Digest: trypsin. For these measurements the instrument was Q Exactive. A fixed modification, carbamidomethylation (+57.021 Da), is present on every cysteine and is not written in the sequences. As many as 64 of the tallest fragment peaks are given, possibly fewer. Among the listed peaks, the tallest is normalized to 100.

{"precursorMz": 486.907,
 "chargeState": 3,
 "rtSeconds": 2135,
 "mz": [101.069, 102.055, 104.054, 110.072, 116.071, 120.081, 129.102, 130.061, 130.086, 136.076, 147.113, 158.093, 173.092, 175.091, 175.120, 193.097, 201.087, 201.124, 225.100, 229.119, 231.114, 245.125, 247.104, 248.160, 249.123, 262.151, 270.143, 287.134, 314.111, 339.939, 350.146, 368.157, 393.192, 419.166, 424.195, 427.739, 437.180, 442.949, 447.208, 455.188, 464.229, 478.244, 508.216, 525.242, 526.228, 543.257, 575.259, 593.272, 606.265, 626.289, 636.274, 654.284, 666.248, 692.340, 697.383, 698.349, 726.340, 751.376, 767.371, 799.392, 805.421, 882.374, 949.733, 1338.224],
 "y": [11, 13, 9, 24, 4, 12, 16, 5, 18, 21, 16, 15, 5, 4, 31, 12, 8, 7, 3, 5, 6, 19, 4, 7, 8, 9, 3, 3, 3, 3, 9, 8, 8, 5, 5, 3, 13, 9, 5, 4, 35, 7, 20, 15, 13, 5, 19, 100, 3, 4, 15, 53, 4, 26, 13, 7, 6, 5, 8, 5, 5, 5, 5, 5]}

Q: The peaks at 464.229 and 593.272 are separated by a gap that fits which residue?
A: The residue mass of glutamate (E) is 129.043, which matches the gap of 129.043.

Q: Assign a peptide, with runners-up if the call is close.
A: ETHSAQIVEAMSR, 99%

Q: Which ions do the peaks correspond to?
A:
- a1, 102.06
- M immonium, 104.05
- H immonium, 110.07
- y1-NH3, 158.09
- internal-EA-CO, 173.09
- y1, 175.12
- internal-EA, 201.09
- internal-VE-CO, 201.12
- internal-HS, 225.10
- internal-VE, 229.12
- y2-NH3, 245.13
- y2, 262.15
- internal-SAQ, 287.13
- b3-H2O, 350.15
- b3, 368.16
- y3, 393.19
- internal-HSAQ, 424.20
- b4-H2O, 437.18
- y4-NH3, 447.21
- b4, 455.19
- y4, 464.23
- b5-H2O, 508.22
- b10-NH3++, 525.24
- b5, 526.23
- y5-H2O, 575.26
- y5, 593.27
- a6, 626.29
- b6-H2O, 636.27
- b6, 654.28
- y6, 692.34
- b7, 767.37
- y7, 805.42

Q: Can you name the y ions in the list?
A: y1, y2, y3, y4, y5, y6 and y7.